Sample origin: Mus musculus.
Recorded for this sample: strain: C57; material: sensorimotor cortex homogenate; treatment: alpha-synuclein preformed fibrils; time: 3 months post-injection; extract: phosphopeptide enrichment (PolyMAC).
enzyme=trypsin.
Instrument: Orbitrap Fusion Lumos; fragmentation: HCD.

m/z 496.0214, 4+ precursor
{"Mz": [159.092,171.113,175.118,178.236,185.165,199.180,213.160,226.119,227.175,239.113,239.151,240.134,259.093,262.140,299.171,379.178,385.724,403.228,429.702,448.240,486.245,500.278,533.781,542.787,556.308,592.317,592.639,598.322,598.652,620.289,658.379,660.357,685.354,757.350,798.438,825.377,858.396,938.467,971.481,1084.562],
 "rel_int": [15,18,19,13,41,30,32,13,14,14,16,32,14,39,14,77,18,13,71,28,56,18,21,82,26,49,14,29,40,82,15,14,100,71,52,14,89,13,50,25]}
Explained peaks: [(262.140, "y2"), (448.240, "y4"), (620.289, "y6"), (757.350, "y7"), (379.178, "y7++"), (858.396, "y8"), (429.702, "y8++"), (971.481, "y9"), (486.245, "y9++"), (1084.562, "y10"), (542.787, "y10++"), (592.317, "y11++"), (171.113, "b2"), (299.171, "b3"), (556.308, "b5"), (685.354, "b6"), (798.438, "b7"), (533.781, "y10-H2O++"), (185.165, "IV-CO internal"), (199.180, "LL-CO internal"), (213.160, "IV internal"), (227.175, "LL internal"), (239.113, "TH internal"), (259.093, "EE internal")]
Interpretation: GLQKEEIVLLTHGDSVDK
Conf.: very strong, 99%
Other candidates: -
Chemical formula: C86H145N23O30
Theoretical neutral mass: 1980.0528 Da
Precursor error: +1.9 ppm
Matched intensity: 79%
Cleavages seen: 12 of 17
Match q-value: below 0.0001
Protein match: GMP synthase [glutamine-hydrolyzing] (Gmps, Q3THK7)
Taxon: Mus musculus
Neutral mass: 1980.056 Da
Order not shown by the fragments: G1-L2, K4-E5, G13-D14, S15-V16, D17-K18